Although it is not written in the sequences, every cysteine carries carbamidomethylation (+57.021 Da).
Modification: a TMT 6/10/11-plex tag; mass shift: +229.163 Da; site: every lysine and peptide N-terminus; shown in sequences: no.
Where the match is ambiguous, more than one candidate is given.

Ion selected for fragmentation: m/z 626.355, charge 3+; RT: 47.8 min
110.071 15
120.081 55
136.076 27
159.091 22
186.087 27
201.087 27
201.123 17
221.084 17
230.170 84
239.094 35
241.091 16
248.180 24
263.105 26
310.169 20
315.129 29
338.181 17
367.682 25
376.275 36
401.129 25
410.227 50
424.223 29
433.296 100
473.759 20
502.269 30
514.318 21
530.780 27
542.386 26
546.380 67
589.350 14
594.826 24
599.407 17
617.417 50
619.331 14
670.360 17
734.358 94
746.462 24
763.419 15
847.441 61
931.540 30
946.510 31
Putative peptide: ELM(ox)DIVGGAEALKG
Reliability: secure, 99%
Chemical formula: C76[13C]8H143N17[15N]2O26S; Monoisotopic mass: 1876.0381 Da; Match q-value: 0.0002; Organism: Oceanidesulfovibrio marinus
Labelled peaks: y2 = 433.296 | y3 = 546.380 | y4 = 617.417 | y5 = 746.462 | y8 = 931.540 | b3 = 619.331 | b4 = 734.358 | b5 = 847.441 | b6 = 946.510 | y4-H2O = 599.407 | b4-CH4SO = 670.360 | GGA internal = 186.087 | GGAE internal = 315.129 | ALK internal = 542.386 | tag ion = 230.170

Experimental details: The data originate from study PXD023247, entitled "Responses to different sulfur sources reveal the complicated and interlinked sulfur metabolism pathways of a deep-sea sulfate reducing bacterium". Species: Oceanidesulfovibrio marinus. The proteins had been digested by trypsin. Spectra were acquired by HCD fragmentation; the instrument was Q Exactive Plus.